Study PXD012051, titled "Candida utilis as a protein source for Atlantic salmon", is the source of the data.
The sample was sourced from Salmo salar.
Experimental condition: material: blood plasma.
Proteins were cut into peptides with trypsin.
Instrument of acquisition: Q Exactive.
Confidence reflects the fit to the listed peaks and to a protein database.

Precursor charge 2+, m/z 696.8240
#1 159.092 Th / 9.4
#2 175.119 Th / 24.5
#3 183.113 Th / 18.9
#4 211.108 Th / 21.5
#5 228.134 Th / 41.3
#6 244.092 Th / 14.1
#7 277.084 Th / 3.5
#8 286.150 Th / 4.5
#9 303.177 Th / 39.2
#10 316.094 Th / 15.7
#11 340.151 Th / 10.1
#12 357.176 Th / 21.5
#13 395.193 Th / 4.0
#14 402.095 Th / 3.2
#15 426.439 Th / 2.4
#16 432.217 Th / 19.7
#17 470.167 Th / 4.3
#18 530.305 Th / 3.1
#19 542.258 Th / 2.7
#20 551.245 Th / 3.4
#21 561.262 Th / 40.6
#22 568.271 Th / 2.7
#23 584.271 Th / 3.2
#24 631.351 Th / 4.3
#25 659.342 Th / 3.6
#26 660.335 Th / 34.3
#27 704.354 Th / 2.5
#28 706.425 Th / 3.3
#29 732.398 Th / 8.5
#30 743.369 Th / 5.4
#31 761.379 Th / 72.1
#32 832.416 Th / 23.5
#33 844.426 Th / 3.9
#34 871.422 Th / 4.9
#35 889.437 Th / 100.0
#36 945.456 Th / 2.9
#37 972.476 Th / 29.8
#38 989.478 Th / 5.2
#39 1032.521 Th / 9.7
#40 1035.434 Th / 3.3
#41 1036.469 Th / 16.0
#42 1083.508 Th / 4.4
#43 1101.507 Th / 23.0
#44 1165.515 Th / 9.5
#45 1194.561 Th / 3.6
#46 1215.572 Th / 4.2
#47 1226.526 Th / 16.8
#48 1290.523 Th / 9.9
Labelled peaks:
ion	m/z
y1	175.119
b2-17	211.108
b2	228.134
int(NE)	244.092
int(EM(ox))	277.084
y2-17	286.150
y2	303.177
b3-17	340.151
b3	357.176
y3	432.217
y4	561.262
b6-64	568.271
y5	660.335
y6-18	743.369
y6	761.379
y7	832.416
y8-18	871.422
y8	889.437
y9-64	972.476
y9	1036.469
y10	1165.515
ID: LNEM(ox)GATVEEQR (99%)
Molecular formula: C55H93N17O23S | Calculated mass: 1391.6351 Da | Precursor error: -1.2 ppm | Explained intensity: 75% | Backbone bonds with an ion: 10 of 11 | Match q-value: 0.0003 | Precursor neutral mass: 1391.633 Da | Residues whose order the peaks leave open: L1-N2